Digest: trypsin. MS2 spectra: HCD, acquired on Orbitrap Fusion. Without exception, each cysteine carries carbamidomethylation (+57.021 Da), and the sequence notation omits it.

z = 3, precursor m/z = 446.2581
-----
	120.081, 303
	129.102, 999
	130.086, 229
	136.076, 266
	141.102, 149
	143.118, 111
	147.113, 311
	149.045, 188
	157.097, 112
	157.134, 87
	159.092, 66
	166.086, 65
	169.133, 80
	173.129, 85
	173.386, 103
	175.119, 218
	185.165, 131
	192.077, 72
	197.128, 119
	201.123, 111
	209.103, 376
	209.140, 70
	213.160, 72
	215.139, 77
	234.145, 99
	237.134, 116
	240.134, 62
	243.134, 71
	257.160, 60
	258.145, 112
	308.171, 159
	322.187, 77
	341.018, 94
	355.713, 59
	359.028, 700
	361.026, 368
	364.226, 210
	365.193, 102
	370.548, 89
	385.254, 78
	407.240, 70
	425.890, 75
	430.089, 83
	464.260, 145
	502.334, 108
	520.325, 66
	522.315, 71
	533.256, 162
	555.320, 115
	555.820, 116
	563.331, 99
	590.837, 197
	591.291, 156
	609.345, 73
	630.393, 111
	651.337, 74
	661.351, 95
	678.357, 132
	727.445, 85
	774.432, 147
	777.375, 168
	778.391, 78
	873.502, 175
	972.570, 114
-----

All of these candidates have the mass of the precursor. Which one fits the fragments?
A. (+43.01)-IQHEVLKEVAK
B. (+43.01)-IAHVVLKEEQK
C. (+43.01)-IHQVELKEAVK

Answer: B

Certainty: 0.85
Explained peaks: 147.11: y1, 533.26: y4, 661.35: y5, 774.43: y6, 873.50: y7, 972.57: y8, 555.32: y9²⁺, 370.55: y9³⁺, 590.84: y10²⁺, 157.10: b1, 365.19: b3, 464.26: b4, 563.33: b5, 130.09: y1-NH3, 257.16: y2-H2O, 258.15: y2-NH3, 129.10: a1, 308.17: internal AHV, 407.24: internal AHVV, 555.82: y9²⁺ iso1